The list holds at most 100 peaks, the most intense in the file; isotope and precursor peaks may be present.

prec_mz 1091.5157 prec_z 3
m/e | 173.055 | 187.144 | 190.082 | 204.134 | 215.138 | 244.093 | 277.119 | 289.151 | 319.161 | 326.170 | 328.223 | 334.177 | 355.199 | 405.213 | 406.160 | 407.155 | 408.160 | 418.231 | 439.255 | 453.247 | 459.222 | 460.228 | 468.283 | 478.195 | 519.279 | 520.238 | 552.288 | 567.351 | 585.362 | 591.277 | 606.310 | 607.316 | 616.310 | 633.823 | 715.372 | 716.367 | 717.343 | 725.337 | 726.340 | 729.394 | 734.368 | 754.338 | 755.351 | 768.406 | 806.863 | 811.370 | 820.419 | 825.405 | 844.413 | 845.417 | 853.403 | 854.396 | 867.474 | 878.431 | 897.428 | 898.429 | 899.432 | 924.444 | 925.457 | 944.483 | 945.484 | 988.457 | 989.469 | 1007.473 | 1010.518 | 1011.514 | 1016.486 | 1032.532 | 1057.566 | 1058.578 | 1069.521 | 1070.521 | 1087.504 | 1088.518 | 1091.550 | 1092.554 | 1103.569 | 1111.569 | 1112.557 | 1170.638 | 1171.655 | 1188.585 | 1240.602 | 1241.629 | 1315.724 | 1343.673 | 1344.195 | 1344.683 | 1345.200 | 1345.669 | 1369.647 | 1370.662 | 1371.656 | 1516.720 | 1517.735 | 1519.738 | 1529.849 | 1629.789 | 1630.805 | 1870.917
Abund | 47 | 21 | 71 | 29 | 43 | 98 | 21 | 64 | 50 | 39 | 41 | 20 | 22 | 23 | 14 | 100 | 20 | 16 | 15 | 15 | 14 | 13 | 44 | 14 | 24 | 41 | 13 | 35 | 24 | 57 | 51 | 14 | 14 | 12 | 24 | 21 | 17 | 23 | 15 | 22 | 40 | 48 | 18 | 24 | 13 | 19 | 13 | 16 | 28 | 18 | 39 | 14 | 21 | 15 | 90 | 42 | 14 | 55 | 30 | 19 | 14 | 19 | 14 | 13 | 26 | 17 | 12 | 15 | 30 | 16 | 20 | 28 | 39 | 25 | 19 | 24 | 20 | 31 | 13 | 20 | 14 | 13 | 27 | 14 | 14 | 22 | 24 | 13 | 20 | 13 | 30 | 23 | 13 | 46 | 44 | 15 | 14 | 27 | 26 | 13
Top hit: DQYIAYVAYPLDLFEEGSVTNM(ox)FTSIVGN
Chance of being right: 85%
Formula: C149H218N32O49S
Theoretical neutral mass: 3271.5271 Da
Precursor mass error: -0.6 ppm
Matched intensity: 30%
Cleavages seen: 10 of 28
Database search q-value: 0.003
Neutral mass: 3271.525 Da
Peptide ends: one end was not made by the enzyme
Residues the ladder does not order: D1-Q2, P10-I26, G28-N29
Marked peaks: y2 190.08; y3 289.15; b2 244.09; b3 407.16; b4 520.24; b5 591.28; b6 754.34; b7 853.40; b8 924.44; b9 1087.50; y2-17 173.06; y8-64 820.42; a6 726.34; PLD internal 326.17; AYV internal 334.18; QYI internal 405.21; FEE internal 406.16; PLDL internal 439.26; b3 13C 408.16

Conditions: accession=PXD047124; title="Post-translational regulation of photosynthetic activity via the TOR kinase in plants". The sample derives from Nicotiana benthamiana. Experimental condition: material: leaf; treatment: biotin labelling; time: 2 h; extract: streptavidin enrichment of biotinylated proteins. The proteins were cleaved with trypsin. How were the spectra acquired? On Q Exactive, using HCD.